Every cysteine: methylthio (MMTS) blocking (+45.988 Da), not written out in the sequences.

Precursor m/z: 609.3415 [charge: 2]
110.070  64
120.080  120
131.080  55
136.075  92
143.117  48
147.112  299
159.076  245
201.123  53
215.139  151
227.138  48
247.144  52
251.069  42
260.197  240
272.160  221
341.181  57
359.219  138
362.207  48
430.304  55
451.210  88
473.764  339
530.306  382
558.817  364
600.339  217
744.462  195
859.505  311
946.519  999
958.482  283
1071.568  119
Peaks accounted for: 147.112 [y1+ +K], 260.197 [y2+ +L], 430.304 [y4+ +AV], 744.462 [y7+ +ADK], 946.519 [y9+ +SD], 473.764 [y9++], 530.306 [y10++ +L], 558.817 [y11++ +G], 159.076 [b2+ +TG], 272.160 [b3+ +L], 958.482 [b10+], 1071.568 [b11+ +L], 341.181 [b4-H2O+], 131.080 [a2+], 600.339 [p-H2O++], 201.123 [internal LS]
Candidate: TGLSDADKAVLK (confidence 99%)
PTMs: none
Chemical formula: C52H92N14O19
Bond coverage: 7 of 11
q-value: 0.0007
Protein: Fatty-acid and retinol-binding protein 1 (HPBE_LOCUS23575, A0A183GLK6)
Location: 43-54
Protein's organism: Heligmosomoides polygyrus
Specificity: one end was not made by the enzyme

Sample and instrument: Taxonomy: Heligmosomoides polygyrus bakeri. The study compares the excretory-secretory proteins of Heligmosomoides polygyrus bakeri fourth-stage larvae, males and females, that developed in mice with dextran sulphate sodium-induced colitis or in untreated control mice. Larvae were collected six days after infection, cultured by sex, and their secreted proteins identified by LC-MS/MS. The protease here was trypsin. Analysis was carried out on LTQ Orbitrap Elite.